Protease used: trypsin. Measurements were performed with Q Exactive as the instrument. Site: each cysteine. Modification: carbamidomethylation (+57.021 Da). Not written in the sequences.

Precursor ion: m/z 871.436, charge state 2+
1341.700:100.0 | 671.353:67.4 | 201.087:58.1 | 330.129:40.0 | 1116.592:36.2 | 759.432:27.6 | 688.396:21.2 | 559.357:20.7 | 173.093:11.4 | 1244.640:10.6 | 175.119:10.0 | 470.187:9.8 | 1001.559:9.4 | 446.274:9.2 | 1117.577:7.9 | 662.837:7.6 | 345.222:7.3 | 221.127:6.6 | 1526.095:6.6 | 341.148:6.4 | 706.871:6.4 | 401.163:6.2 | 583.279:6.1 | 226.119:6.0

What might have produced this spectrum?
AEEAPQDELAELTGIR
Conf.: 99%

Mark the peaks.
1341.700 y12
671.353 y12(2+)
201.087 b2
330.129 b3
1116.592 y10
759.432 y7
688.396 y6
559.357 y5
173.093 a2
1244.640 y11
175.119 y1
470.187 int PQDE
1001.559 y9
446.274 y4
662.837 y12-NH3(2+)
345.222 y3
341.148 int PQD
706.871 y13(2+)
401.163 b4
226.119 int PQ

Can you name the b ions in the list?
b2, b3 and b4.

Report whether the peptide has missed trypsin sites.
It has none.